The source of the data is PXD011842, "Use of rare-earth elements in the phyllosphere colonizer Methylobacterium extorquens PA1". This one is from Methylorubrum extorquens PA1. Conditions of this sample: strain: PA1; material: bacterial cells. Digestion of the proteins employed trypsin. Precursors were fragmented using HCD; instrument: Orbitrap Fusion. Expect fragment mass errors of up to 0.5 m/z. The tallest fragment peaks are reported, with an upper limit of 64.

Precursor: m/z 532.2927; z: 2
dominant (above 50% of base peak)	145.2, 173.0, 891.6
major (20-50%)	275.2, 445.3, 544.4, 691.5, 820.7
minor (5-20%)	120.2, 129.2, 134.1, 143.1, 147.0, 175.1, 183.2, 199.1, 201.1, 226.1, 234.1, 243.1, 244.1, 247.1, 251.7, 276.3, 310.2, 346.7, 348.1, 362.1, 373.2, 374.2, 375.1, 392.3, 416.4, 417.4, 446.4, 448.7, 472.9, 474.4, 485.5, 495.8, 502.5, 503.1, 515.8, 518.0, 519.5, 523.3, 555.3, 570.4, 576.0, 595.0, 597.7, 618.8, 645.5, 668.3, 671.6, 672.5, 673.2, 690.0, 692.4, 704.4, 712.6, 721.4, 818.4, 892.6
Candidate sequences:
1. TAAEFVAVGAK, 99%
Mods: none | Monoisotopic mass: 1062.5710 Da | Precursor neutral mass: 1062.571 Da | Order not fixed by the main ion series: T1-A2, G9-A10
Fragment matches:
147.0	y1
275.2	y3
374.2	y4
445.3	y5
544.4	y6
691.5	y7
891.6	y9
173.0	b2
244.1	b3
373.2	b4
129.2	y1-H2O
201.1	y2-NH3
226.1	b3-H2O
145.2	a2
523.3	prec-H2O++
120.2	imm F
692.4	y7 isotope
892.6	y9 isotope